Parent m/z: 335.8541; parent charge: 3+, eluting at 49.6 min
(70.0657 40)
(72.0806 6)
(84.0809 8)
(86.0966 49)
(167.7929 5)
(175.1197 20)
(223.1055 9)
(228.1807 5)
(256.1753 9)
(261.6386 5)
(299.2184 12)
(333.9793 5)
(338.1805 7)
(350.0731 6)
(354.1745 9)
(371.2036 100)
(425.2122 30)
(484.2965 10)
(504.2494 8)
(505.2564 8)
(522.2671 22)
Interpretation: RVDIPSYR (prob. 99%)
Modifications: none
Elemental formula: C44H72N14O13
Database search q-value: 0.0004
Protein match: Small ribosomal subunit protein uS4 (rpsD, Q04MZ3)
Protein positions: 126-133
Protein's organism: Streptococcus pneumoniae
Residues whose order the peaks leave open: R1-V2
Annotation: Imm-P at 70.0657 | Imm-V at 72.0806 | Imm-L/I at 86.0966 | y1 at 175.1197 | a2 at 228.1807 | b2 at 256.1753 | y4^2+ at 261.6386 | y2 at 338.1805 | b3-NH3 at 354.1745 | b3 at 371.2036 | y3 at 425.2122 | b4 at 484.2965 | y4-H2O at 504.2494 | y4 at 522.2671

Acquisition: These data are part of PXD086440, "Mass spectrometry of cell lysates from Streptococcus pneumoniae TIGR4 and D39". The study covers Streptococcus pneumoniae TIGR4 and Streptococcus pneumoniae D39. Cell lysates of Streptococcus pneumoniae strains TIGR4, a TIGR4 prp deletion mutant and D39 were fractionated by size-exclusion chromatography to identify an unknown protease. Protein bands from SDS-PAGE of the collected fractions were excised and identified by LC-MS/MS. The protease here was trypsin. Which instrument and fragmentation? Q Exactive HF and HCD.